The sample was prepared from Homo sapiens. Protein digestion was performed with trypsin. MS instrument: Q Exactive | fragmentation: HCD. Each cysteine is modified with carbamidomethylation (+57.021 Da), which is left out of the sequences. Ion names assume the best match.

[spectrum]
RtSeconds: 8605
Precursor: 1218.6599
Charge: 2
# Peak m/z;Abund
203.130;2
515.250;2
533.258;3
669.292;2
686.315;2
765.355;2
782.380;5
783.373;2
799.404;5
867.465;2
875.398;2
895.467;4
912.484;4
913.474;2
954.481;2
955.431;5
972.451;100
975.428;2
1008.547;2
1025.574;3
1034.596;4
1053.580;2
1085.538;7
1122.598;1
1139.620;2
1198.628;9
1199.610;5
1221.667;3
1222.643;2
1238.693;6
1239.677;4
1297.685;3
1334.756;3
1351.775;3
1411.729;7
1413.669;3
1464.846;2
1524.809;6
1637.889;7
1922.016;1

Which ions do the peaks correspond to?
y4 = 533.258 | y7 +PNM = 875.398 | y8 +P = 972.451 | y9 +I = 1085.538 | y10 +L = 1198.628 | y11 +V = 1297.685 | y12 +N = 1411.729 | y13 +L = 1524.809 | y14 +L = 1637.889 | y17 +GNI = 1922.016 | b5 = 515.250 | b7 +GN = 686.315 | b8 +I = 799.404 | b9 +L = 912.484 | b10 +L = 1025.574 | b11 +N = 1139.620 | b12 +V = 1238.693 | b13 +L = 1351.775 | b14 +I = 1464.846 | y8-NH3 = 955.431 | y15-NH3²⁺ = 867.465 | b7-NH3 = 669.292 | b8-NH3 = 782.380 | b9-NH3 = 895.467 | b10-NH3 = 1008.547 | b11-NH3 = 1122.598 | b12-NH3 = 1221.667 | b13-NH3 = 1334.756

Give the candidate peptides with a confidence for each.
ADTNLGNILLNVLIPPNMPCTR, probability 0.99